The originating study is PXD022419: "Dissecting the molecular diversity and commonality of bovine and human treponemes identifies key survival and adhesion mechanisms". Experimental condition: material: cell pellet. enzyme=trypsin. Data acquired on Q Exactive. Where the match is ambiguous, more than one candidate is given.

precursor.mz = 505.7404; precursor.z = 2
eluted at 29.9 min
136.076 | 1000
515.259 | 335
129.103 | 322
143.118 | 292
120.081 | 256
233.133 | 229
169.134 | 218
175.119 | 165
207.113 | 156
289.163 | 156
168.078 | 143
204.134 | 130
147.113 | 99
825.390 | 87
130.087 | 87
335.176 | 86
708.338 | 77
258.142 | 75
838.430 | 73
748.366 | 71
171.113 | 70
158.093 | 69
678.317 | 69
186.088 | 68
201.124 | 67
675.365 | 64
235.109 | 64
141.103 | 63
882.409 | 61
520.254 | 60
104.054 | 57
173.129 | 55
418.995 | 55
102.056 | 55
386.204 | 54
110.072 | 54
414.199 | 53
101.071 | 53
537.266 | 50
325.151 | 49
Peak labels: a1 = 101.071 | imm(E) = 102.056 | imm(F) = 120.081 | imm(Y) = 136.076 | a2 = 158.093 | b2-H2O = 168.078 | y1 = 175.119 | b2 = 186.088 | y2 = 289.163 | y4 = 515.259 | y5 = 678.317 | y6 = 825.390 | y7 = 882.409
Best candidate: QGFYPENR
Probability: 99%
Alternative assignments: none close
Matched intensity: 48%; Cleavages seen: 6 of 7; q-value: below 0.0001